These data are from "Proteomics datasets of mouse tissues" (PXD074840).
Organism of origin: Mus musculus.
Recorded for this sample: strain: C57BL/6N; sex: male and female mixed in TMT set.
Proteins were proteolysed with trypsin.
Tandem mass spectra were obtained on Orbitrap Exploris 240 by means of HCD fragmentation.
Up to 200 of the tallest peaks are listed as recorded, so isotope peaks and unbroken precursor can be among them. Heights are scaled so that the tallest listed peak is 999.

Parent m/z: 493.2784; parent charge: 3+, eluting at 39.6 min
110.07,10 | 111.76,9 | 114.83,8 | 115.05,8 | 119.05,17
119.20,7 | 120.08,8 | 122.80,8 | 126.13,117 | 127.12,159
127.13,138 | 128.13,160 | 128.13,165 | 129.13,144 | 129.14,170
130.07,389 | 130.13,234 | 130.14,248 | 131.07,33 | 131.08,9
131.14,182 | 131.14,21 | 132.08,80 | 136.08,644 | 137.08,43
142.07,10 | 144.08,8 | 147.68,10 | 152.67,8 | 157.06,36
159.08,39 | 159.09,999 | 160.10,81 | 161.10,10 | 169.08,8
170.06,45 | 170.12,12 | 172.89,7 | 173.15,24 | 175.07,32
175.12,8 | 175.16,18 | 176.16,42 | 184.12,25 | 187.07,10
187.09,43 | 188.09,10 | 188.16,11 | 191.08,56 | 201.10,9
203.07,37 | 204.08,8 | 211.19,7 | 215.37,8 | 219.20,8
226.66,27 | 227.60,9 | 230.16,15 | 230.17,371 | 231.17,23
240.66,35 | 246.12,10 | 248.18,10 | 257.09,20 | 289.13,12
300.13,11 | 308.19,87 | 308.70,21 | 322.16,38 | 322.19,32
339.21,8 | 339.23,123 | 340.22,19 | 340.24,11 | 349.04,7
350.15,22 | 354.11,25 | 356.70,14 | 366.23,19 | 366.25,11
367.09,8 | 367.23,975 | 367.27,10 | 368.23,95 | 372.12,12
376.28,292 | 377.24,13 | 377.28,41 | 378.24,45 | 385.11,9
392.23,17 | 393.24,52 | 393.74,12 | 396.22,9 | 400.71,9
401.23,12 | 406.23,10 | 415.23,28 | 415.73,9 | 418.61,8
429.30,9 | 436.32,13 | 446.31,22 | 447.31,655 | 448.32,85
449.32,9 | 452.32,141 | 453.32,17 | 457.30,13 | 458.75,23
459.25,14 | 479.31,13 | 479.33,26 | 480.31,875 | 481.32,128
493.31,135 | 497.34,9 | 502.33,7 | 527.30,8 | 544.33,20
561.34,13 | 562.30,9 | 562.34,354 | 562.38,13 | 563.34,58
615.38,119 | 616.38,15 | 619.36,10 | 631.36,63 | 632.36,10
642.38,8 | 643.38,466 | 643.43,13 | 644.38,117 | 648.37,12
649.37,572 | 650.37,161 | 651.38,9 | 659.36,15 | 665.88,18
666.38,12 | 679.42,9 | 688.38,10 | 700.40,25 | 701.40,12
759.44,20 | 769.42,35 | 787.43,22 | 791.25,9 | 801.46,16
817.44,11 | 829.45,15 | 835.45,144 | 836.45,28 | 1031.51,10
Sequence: [TMT6plex]-HIYWSDAK[TMT6plex]
Posterior probability: 99%
Calculated mass: 1476.8131 Da | Precursor error: +0.2 ppm | Intensity explained: 83% | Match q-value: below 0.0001 | From protein: Low-density lipoprotein receptor-related protein 2 (Lrp2, A2ARV4) | Residues: 4157-4164 | Order taken from the database: none
Labelled peaks: H immonium = 110.07; reporter ion = 126.13; reporter ion = 127.12; reporter ion = 127.13; reporter ion = 128.13; reporter ion = 128.13; reporter ion = 129.13; reporter ion = 129.14; reporter ion = 130.13; reporter ion = 130.14; reporter ion = 131.14; reporter ion = 131.14; Y immonium = 136.08; Y immonium isotope = 137.08; internal DA-CO = 159.08; W immonium = 159.09; W immonium isotope = 160.10; W immonium 2nd isotope = 161.10; internal SD-CO = 175.07; b1++ = 184.12; internal DA = 187.07; internal SD = 203.07; tag ion = 230.17; tag ion isotope = 231.17; b2++ = 240.66; internal YW-CO = 322.16; b3++ = 322.19; a1 = 339.23; a1 isotope = 340.24; internal YW = 350.15; b1 = 367.23; b1 isotope = 368.23; y1 = 376.28; y1 isotope = 377.28; b4-H2O++ = 406.23; b4++ = 415.23; b4++ isotope = 415.73; y2-H2O = 429.30; y2 = 447.31; y2 isotope = 448.32; y2 2nd isotope = 449.32; a2 = 452.32; a2 isotope = 453.32; b5++ = 458.75; b5++ isotope = 459.25; b2 = 480.31; b2 isotope = 481.32; y3-H2O = 544.33; y3 = 562.34; y3 isotope = 563.34; a3 = 615.38; a3 isotope = 616.38; y4-H2O = 631.36; y4-H2O isotope = 632.36; b3 = 643.38; b3 isotope = 644.38; y4 = 649.37; y4 isotope = 650.37; y4 2nd isotope = 651.38; a4 = 801.46; y5-H2O = 817.44; b4 = 829.45; y5 = 835.45; y5 isotope = 836.45; b6 = 1031.51